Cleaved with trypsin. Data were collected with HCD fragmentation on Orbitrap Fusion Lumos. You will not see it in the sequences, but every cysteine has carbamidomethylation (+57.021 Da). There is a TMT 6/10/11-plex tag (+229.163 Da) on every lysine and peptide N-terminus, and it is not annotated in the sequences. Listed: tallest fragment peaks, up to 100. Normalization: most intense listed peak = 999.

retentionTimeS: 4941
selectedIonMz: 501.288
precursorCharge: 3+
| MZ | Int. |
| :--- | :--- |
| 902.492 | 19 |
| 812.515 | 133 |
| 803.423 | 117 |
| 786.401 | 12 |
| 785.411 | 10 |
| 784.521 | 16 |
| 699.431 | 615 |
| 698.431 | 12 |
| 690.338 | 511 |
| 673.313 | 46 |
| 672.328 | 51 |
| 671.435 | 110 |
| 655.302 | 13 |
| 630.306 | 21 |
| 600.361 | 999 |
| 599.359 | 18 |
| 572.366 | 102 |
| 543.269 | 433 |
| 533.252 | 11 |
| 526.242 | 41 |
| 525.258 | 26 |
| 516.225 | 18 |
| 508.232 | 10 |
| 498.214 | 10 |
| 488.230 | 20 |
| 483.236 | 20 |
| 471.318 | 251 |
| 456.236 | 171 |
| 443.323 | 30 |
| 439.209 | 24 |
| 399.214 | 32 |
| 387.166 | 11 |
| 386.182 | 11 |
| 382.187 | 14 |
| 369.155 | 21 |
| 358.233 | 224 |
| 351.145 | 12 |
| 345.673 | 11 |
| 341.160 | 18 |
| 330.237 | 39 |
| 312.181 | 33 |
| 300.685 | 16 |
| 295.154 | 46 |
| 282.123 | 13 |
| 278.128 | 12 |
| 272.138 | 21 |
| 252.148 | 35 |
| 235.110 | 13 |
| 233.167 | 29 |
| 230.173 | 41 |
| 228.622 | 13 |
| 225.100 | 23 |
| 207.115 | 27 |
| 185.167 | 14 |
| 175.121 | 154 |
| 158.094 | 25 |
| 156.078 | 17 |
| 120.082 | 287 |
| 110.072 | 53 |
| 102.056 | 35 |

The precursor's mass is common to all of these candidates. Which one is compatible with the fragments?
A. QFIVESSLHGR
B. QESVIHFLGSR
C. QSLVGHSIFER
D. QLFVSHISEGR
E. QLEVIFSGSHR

E fits best. Looking at matched b and y ions, we get 2 for A, 2 for B, 2 for C, 3 for D and 16 for E.

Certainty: near certain, 99%
Fragment annotation: b3+ at 600.361; b4+ at 699.431; y6+ at 690.338; y5+ at 543.269; immonium F at 120.082; b2+ at 471.318; b1+ at 358.233; y4+ at 456.236; y1+ at 175.121; b5+ at 812.515; y7+ at 803.423; a4+ at 671.435; a3+ at 572.366; immonium H at 110.072; y6-H2O+ at 672.328; y2-NH3+ at 295.154; y6-NH3+ at 673.313; y5-NH3+ at 526.242; intact tag at 230.173; a1+ at 330.237; immonium E at 102.056; y2+ at 312.181; y3+ at 399.214; a2+ at 443.323; int FS-CO at 207.115; y5-H2O+ at 525.258; y1-NH3+ at 158.094; y4-NH3+ at 439.209; int SH at 225.100; y5++ at 272.138; int SGSH at 369.155; y8+ at 902.492; a5+ at 784.521; y3-NH3+ at 382.187; int GSH at 282.123; int FS at 235.110; y4++ at 228.622; y7-NH3+ at 786.401; y6++ at 345.673; y7-H2O+ at 785.411